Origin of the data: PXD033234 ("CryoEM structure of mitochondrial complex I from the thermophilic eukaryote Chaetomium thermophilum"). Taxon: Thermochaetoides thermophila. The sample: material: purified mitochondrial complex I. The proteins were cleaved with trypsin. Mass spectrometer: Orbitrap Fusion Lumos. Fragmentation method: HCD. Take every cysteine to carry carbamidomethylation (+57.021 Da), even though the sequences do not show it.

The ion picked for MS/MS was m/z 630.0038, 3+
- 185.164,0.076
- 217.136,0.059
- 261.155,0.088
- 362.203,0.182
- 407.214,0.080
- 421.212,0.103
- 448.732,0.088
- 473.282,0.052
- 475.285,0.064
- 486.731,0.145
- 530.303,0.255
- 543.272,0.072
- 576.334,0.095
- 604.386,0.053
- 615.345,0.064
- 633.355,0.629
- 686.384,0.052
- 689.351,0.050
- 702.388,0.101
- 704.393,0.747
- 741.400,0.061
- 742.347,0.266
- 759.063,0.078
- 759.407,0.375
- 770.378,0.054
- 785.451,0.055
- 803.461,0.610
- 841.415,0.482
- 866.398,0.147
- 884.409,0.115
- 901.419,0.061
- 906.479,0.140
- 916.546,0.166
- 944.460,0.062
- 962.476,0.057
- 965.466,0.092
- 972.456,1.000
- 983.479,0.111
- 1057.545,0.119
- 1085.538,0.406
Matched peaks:
y2 +NK: 261.155
y3 +T: 362.203
y4 +L: 475.285
y5 +T: 576.334
y6 +G: 633.355
y7 +A: 704.393
y8 +V: 803.461
y9 +I: 916.546
b7: 742.347
b8 +V: 841.415
b8++: 421.212
b9 +M: 972.456
b9++: 486.731
b10 +I: 1085.538
b10++: 543.272
y6-H2O: 615.345
y7-H2O: 686.384
y8-H2O: 785.451
a9: 944.460
a10: 1057.545
Proposed sequence: ASPRQSDVMIVAGTLTNK - secure
Modified residues: none
Chemical formula: C79H138N24O27S
Explained intensity: 72%
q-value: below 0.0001
Source protein: NADH-ubiquinone oxidoreductase-like protein (CTHT_0046020, G0S9I6)
Taxon: Chaetomium thermophilum
Measured neutral mass: 1886.990 Da
Order not shown by the fragments: A1-D7, N17-K18